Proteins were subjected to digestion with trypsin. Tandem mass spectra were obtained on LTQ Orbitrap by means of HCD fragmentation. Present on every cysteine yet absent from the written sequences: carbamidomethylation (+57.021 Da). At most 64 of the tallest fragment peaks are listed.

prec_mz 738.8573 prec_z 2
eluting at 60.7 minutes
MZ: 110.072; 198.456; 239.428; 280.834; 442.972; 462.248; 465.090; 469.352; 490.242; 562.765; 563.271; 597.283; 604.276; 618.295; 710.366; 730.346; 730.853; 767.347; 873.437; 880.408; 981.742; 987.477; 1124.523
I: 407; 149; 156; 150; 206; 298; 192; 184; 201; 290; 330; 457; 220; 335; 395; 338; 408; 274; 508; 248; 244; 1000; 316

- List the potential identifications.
  1. [Gln->pyro-Glu]-QLQHNYIQMYR, probability 0.99

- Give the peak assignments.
    110.072 H immonium
  462.248 a4
  490.242 b4
  562.765 y8²⁺
  563.271 y8²⁺+i
  597.283 y4
  604.276 b5
  618.295 y9-NH3²⁺
  710.366 y5
  730.346 precursor-NH3²⁺
  730.853 precursor-NH3²⁺+i
  767.347 b6
  873.437 y6
  987.477 y7
  1124.523 y8

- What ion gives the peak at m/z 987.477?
  Peak at m/z 987.477, assigned y7: the last 7 residues (NYIQMYR), charge 1+.